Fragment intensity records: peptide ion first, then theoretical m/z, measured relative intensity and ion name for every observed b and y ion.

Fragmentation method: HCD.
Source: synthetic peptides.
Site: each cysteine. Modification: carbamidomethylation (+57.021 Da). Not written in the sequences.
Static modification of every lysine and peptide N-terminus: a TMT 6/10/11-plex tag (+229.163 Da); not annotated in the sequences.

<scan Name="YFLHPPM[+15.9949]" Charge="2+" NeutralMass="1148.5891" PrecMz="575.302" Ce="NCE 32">
<mz>360.159 653.386 790.445 263.106 540.302 395.726 393.234 444.252 166.053 497.218</mz>
<intensity>100 64 54 28 24 22 7 5 3 1</intensity>
<assignment>"y3" "b3" "b4" "y2" "b2" "b4²⁺" "b1" "b5²⁺" "y1" "y4"</assignment>
</scan>

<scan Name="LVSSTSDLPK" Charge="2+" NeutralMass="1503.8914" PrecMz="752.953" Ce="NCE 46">
<mz>473.328 343.254 376.276 442.323 919.493 529.355 616.387 586.413 717.434 804.466 701.440 788.472 1032.578</mz>
<intensity>100 93 60 35 25 18 10 4 4 4 3 1 1</intensity>
<assignment>"y2" "b1" "y1" "b2" "b7" "b3" "b4" "y3" "b5" "b6" "y4" "y5" "b8"</assignment>
</scan>

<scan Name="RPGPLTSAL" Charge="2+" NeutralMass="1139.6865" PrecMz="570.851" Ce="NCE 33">
<mz>505.303 469.785 386.271 426.269 203.139 132.102 755.430 375.745 938.562 851.530 750.482 540.346 290.171 391.219 1009.599 319.203 601.356</mz>
<intensity>100 79 35 29 24 16 16 14 10 9 8 7 5 5 5 4 4</intensity>
<assignment>"b8²⁺" "b7²⁺" "b1" "b6²⁺" "y2" "y1" "y8" "b5²⁺" "b7" "b6" "b5" "b3" "y3" "y4" "b8" "b4²⁺" "y6"</assignment>
</scan>

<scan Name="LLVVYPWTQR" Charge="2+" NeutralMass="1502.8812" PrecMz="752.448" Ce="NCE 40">
<mz>343.254 654.475 555.407 456.338 817.539 175.119 687.357 1161.641 949.489 1048.557 850.421 303.178 404.225 590.305</mz>
<intensity>100 93 86 80 54 53 38 38 33 32 25 9 7 3</intensity>
<assignment>"b1" "b4" "b3" "b2" "b5" "y1" "y5" "y9" "y7" "y8" "y6" "y2" "y3" "y4"</assignment>
</scan>

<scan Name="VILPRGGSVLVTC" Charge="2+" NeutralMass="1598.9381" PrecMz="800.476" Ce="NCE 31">
<mz>660.932 711.456 280.096 611.398 329.239 179.048 442.323 555.407 1271.714 1045.546 554.856 1320.856 1158.630 1221.788 379.165 505.321 808.561 1108.704 492.249 433.295 461.805</mz>
<intensity>100 83 60 45 43 31 23 23 17 13 10 10 8 7 6 3 3 3 2 1 1</intensity>
<assignment>"b11²⁺" "b12²⁺" "y2" "b10²⁺" "b1" "y1" "b2" "b3" "y12" "y10" "b9²⁺" "b11" "y11" "b10" "y3" "b8²⁺" "b5" "b9" "y4" "b6²⁺" "b7²⁺"</assignment>
</scan>

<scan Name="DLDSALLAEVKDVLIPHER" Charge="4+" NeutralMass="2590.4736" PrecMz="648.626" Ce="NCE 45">
<mz>731.377 660.340 573.308 538.273 844.461 175.119 345.197 764.441 863.510 817.975 458.281 651.357 864.993 441.220 668.401 717.935 304.162 782.456 957.545 978.537 269.640 874.517 221.114 1028.583 1157.625</mz>
<intensity>100 64 53 51 49 27 15 15 14 11 10 9 9 7 7 7 6 6 6 5 4 4 2 2 2</intensity>
<assignment>"b5" "b4" "b3" "y4" "b6" "y1" "b1" "y6" "y7" "y12²⁺" "b2" "y5" "b12²⁺" "y3" "y9²⁺" "y10²⁺" "y2" "y11²⁺" "b7" "y8" "y4²⁺" "y13²⁺" "y3²⁺" "b8" "b9"</assignment>
</scan>

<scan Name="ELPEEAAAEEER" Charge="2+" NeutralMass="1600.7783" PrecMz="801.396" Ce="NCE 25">
<mz>1130.496 472.297 359.213 304.162 1243.580 1298.631 175.119 1427.674 1169.589 433.204 775.358 827.435 969.509 1040.546 904.401 898.472 698.392 704.321 1033.443 565.752 633.284</mz>
<intensity>100 78 51 42 36 35 28 23 22 18 18 18 16 14 13 11 9 9 5 4 4</intensity>
<assignment>"y10" "b2" "b1" "y2" "y11" "b10" "y1" "b11" "b9" "y3" "y7" "b5" "b7" "b8" "y8" "b6" "b4" "y6" "y9" "y10²⁺" "y5"</assignment>
</scan>

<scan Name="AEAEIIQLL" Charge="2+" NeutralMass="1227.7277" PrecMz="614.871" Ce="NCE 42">
<mz>630.330 743.414 501.287 856.498 430.250 132.102 245.186 301.207 984.556</mz>
<intensity>100 56 13 11 10 5 5 4 2</intensity>
<assignment>"b4" "b5" "b3" "b6" "b2" "y1" "y2" "b1" "b7"</assignment>
</scan>

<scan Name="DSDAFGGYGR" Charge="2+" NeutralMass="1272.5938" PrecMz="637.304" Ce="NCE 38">
<mz>727.352 547.256 879.405 929.411 618.293 175.119 345.197 765.362 822.383 509.247 1099.489 656.315 432.229 232.140 452.225 842.379 1042.468 395.204</mz>
<intensity>100 93 53 47 43 39 36 23 19 13 11 10 9 8 8 6 6 4</intensity>
<assignment>"y7" "b3" "b7" "y9" "b4" "y1" "b1" "b5" "b6" "y5" "b9" "y6" "b2" "y2" "y4" "y8" "b8" "y3"</assignment>
</scan>

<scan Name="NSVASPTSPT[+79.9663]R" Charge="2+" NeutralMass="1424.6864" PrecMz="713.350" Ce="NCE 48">
<mz>601.351 431.245 175.119 530.314 688.383 344.213</mz>
<intensity>100 95 78 75 66 56</intensity>
<assignment>"b4" "b2" "y1" "b3" "b5" "b1"</assignment>
</scan>

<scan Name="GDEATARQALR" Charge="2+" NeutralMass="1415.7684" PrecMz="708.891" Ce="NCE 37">
<mz>508.286 175.119 402.219 1242.664 621.836 1015.564 531.261 487.299 465.746 886.522 443.764 565.799 774.383 602.298 930.484 565.294 703.346 359.240 1130.591 287.192 288.203 529.775 1129.580</mz>
<intensity>100 85 60 39 31 26 25 19 16 15 14 14 14 13 10 9 9 6 6 5 5 5 5</intensity>
<assignment>"y9²⁺" "y1" "b2" "b10" "b10²⁺" "y9" "b3" "y4" "b7²⁺" "y8" "y8²⁺" "y10²⁺" "b6" "b4" "b7" "b9²⁺" "b5" "y3" "y10" "b1" "y2" "b8²⁺" "b9"</assignment>
</scan>

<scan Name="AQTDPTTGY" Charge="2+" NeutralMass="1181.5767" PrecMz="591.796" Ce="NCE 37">
<mz>645.341 182.081 429.266 239.103 530.314 843.441 301.207 742.393 340.150 944.489 1001.510</mz>
<intensity>100 19 12 10 8 8 6 4 2 2 2</intensity>
<assignment>"b4" "y1" "b2" "y2" "b3" "b6" "b1" "b5" "y3" "b7" "b8"</assignment>
</scan>

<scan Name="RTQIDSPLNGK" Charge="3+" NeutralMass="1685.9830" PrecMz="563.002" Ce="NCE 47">
<mz>422.248 547.340 433.297 843.489 376.276 308.192 487.319 660.424 465.764 844.509 514.290 615.378 757.477 244.163 364.734 728.462 930.521 193.639</mz>
<intensity>100 59 52 31 24 17 17 17 16 16 13 9 9 6 5 5 5 4</intensity>
<assignment>"b5²⁺" "y3" "y2" "b5" "y1" "b3²⁺" "b2" "y4" "b6²⁺" "y6" "b7²⁺" "b3" "y5" "b2²⁺" "b4²⁺" "b4" "b6" "b1²⁺"</assignment>
</scan>